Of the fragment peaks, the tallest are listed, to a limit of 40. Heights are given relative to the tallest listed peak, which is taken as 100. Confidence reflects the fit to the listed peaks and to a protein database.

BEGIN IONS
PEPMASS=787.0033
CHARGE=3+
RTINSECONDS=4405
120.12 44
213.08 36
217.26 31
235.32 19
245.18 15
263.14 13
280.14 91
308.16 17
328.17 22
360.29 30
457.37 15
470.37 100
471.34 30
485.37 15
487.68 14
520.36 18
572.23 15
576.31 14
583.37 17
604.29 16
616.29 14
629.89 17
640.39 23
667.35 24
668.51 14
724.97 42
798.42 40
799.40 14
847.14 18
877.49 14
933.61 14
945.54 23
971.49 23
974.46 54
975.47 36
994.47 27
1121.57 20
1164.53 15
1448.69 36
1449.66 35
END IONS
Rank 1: C(cam)FPDFPFPDDFPNFMHNSK [confident]
Source protein: Flavin-containing monooxygenase 3 (FMO3, P31513)
Protein positions: 68-86
Protein's organism: Homo sapiens
Neutral mass: 2357.988 Da
Order not fixed by the main ion series: C1-F2, P3-D4, P8-D10, N13-F14, H16-K19
Peak annotations:
mz,ion
280.14,a(2)
974.46,y(8)
120.12,imm F
724.97,y(12)²⁺
798.42,y(13)²⁺
1448.69,y(12)
975.47,y(8) M+1
1449.66,y(12) M+1
667.35,b(5)
1121.57,y(9)
847.14,y(14)²⁺
520.36,b(4)
308.16,b(2)
485.37,y(4)
616.29,y(5)
877.49,y(7)

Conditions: Taxon: Homo sapiens. Peptides were produced with trypsin as the protease. The fragmentation method was HCD, and the measurements were made on Orbitrap Fusion. Fragments were measured at unit resolution, so match them within 0.5 m/z.